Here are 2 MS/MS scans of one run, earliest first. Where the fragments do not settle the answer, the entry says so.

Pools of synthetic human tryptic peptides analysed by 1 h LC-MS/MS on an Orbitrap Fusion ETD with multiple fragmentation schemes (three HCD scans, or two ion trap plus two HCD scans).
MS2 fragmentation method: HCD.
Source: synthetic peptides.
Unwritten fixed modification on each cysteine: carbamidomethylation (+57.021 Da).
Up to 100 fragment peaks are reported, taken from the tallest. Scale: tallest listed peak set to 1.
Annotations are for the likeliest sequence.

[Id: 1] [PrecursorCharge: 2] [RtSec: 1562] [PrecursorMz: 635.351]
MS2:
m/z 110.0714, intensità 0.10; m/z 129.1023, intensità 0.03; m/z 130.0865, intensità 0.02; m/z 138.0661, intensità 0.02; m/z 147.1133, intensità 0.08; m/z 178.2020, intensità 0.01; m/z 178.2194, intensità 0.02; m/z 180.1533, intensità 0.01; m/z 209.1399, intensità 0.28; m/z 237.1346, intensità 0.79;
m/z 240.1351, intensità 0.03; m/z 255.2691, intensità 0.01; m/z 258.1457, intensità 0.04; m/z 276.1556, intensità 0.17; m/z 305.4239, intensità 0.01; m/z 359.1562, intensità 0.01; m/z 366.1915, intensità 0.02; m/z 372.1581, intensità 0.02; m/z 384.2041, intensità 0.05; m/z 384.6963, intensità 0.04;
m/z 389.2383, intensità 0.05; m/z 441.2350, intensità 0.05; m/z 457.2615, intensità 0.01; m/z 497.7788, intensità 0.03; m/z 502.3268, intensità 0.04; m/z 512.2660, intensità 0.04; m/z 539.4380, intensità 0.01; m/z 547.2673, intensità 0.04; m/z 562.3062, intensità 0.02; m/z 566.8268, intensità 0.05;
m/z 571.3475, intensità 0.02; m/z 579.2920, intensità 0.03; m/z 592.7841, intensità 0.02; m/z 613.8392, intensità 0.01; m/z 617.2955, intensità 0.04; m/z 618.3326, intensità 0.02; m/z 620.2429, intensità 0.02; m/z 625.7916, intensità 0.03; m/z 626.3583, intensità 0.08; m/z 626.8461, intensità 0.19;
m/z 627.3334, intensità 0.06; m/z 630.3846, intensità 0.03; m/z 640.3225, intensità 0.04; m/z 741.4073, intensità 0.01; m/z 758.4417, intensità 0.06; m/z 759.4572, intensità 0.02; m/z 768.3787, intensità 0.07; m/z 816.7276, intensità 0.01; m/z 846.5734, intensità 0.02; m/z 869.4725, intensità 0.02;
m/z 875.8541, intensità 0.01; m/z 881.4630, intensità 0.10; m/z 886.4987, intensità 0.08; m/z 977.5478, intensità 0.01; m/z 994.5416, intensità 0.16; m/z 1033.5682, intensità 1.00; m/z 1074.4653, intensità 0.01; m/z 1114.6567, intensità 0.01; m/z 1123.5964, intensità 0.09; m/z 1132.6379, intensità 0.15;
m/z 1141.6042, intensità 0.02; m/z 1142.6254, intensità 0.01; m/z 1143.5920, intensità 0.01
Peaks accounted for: y(1) +K at 147.1133; y(2) +E at 276.1556; y(3) +I at 389.2383; y(4) +L at 502.3268; y(5) +Q at 630.3846; y(6) +Q at 758.4417; y(7) +Q at 886.4987; y(8) +F at 1033.5682; y(9) +V at 1132.6379; y(9)^2 at 566.8268; b(2) +HV at 237.1346; b(3) +F at 384.2041; b(4) +Q at 512.2660; b(5) +Q at 640.3225; b(6) +Q at 768.3787; b(6)^2 at 384.6963; b(7) +L at 881.4630; b(7)^2 at 441.2350; b(8) +I at 994.5416; b(8)^2 at 497.7788; b(9) +E at 1123.5964; b(9)^2 at 562.3062; y(1)-H2O at 129.1023; y(1)-NH3 at 130.0865; y(2)-H2O at 258.1457; y(6)-NH3 at 741.4073; y(7)-NH3 at 869.4725; b(3)-H2O at 366.1915; a(2) at 209.1399; parent-NH3^2 at 626.8461; immonium H at 110.0714
Peptide candidates:
1) HVFQQQLIEK: 99%
Calculated mass: 1268.6877 Da

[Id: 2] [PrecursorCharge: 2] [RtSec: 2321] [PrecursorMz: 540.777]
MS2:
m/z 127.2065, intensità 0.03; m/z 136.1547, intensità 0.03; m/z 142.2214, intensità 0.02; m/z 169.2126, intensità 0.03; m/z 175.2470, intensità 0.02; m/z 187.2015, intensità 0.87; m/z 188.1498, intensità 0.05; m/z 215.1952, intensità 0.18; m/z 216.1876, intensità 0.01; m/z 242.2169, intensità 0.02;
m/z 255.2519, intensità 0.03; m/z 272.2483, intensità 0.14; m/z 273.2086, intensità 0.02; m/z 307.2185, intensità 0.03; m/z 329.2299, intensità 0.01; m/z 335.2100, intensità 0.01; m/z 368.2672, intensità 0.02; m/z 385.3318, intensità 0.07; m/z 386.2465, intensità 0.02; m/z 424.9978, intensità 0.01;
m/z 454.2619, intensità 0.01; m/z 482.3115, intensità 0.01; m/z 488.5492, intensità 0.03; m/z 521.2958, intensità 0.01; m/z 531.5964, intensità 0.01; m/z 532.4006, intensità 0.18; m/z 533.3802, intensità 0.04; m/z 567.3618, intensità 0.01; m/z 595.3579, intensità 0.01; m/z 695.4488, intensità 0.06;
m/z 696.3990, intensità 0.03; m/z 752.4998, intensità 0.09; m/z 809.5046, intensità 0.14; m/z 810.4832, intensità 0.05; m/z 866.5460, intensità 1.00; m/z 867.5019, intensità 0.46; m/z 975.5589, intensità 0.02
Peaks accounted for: no ion series assigned
Peptide candidates:
1) DVGGGYFLPR: 60%